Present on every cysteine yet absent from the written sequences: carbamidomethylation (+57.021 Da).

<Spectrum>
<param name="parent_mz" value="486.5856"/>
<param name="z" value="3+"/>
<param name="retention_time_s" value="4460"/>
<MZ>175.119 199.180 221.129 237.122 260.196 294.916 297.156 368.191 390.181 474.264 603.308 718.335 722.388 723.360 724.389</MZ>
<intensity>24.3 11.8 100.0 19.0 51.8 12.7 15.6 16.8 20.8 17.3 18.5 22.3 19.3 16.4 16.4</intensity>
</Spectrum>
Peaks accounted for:
* 175.12 = y1
* 297.16 = internal-PQA
* 368.19 = internal-PQAA
* 474.26 = y4
* 603.31 = y5
* 718.34 = y6
* 722.39 = b7-18
Call: KMPQAAIDEEVAR 90%
Modified residues: none | Theoretical neutral mass: 1456.7344 Da | Precursor mass error: +0.4 ppm | Intensity explained: 35% | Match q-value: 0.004 | From protein: Probable ATP-binding component of ABC transporter (PA3187, Q9HZ51) | Protein's organism: Pseudomonas aeruginosa

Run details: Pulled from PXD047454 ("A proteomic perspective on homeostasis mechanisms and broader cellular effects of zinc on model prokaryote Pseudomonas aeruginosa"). The sample was taken from Pseudomonas aeruginosa PAO1. Recorded for this sample: material: cells; medium: M9 minimal medium; time: 16 h (mid-log phase). Cleavage enzyme: trypsin. The measurements were made on Q Exactive.